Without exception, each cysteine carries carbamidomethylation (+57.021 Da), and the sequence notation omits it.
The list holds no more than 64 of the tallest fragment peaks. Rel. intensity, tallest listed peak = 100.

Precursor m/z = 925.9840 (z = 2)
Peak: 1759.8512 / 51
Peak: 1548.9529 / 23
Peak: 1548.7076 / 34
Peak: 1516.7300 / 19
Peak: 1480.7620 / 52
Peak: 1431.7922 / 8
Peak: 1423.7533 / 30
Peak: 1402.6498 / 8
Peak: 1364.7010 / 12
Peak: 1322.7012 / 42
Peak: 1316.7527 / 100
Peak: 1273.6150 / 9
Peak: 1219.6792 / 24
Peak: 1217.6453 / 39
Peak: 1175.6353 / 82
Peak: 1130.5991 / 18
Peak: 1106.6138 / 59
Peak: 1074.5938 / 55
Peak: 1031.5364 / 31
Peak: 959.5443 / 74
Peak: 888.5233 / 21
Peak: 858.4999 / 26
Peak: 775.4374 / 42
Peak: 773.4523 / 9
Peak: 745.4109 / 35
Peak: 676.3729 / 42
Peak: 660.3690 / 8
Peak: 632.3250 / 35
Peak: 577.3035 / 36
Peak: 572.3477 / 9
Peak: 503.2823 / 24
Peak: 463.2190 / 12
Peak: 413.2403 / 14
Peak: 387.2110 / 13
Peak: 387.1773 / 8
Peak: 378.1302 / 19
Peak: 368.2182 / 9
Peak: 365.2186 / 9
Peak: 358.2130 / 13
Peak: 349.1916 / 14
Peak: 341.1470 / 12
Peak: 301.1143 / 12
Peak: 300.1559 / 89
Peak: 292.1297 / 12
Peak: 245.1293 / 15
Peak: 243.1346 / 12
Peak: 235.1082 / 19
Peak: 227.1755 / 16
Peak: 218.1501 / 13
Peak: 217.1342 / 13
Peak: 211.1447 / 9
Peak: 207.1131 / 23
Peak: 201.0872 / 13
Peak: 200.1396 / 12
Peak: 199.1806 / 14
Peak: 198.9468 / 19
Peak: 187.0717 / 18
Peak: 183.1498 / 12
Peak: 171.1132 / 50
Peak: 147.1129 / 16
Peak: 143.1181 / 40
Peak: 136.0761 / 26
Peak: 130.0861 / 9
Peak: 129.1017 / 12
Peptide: AYGENPLFTLIEGDALK - near certain, 98%
Molecular formula: C85H131N19O27
Intensity explained: 31%
Bond coverage: 10 of 16
From protein: Ribosomal RNA small subunit methyltransferase A (rsmA, A0A0B7GT92)
Order taken from the database: A1-Y2, E4-N5, P6-L7, G13-L16
Matched peaks: 129.1017 = y1-H2O, 130.0861 = y1-NH3, 136.0761 = Y immonium, 147.1129 = y1, 207.1131 = a2, 235.1082 = b2, 292.1297 = b3, 301.1143 = int. GEN, 341.1470 = int. ENP, 358.2130 = int. PLF, 503.2823 = y5, 572.3477 = int. PLFTL, 632.3250 = y6, 745.4109 = y7, 858.4999 = y8, 959.5443 = y9, 1106.6138 = y10, 1316.7527 = y12
Probably co-isolated: LGELLFDDIPFLETAQQEHDVFAK (3+, m/z 925.80): 171.1132 = b2, 218.1501 = y2, 300.1559 = b3, 365.2186 = y3, 413.2403 = b4, 1273.6150 = y11

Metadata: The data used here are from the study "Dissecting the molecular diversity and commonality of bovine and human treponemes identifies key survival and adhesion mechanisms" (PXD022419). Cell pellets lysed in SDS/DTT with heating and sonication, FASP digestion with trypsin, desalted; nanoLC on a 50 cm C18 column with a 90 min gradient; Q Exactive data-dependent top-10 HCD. Conditions of this sample: organism: Treponema phagedenis; material: cell pellet. The proteins had been digested by trypsin. Measurements were performed with Q Exactive as the instrument.